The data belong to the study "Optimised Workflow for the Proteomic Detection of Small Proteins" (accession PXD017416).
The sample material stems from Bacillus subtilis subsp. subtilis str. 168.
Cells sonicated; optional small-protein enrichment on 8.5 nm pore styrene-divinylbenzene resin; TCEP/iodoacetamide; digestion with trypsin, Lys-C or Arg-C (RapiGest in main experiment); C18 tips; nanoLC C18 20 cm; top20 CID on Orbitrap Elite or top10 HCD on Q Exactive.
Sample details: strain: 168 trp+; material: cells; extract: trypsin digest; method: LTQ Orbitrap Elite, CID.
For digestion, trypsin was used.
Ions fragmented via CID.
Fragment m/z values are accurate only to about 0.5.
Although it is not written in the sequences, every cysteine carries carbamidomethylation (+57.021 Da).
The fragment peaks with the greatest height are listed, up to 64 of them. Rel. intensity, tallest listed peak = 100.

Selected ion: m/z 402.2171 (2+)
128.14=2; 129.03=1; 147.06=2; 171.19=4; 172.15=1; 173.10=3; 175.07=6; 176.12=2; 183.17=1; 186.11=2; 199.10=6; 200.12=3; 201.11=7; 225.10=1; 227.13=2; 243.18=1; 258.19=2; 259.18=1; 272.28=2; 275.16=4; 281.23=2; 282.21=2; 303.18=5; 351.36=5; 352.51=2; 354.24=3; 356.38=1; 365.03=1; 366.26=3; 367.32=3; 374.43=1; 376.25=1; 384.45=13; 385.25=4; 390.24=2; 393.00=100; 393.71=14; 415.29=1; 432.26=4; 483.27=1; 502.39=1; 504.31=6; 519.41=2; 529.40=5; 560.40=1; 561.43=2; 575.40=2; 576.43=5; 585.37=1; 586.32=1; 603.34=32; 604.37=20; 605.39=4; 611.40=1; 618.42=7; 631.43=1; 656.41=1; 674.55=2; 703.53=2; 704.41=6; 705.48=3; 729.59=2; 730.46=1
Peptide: VTVNDQK
Confidence: high
Precursor error: +1.4 ppm
Bonds covered: 5 of 6
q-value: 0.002
Source protein: PTS system glucose-specific EIICBA component (ptsG, P20166)
Residues: 467-473
Precursor neutral mass: 802.420 Da
Peak labels: 393.00 [prec-H2O^2], 603.34 [y5], 201.11 [b2], 704.41 [y6], 504.31 [y4], 529.40 [b5], 275.16 [y2], 173.10 [a2], 705.48 [y6+i], 390.24 [y3], 258.19 [y2-NH3]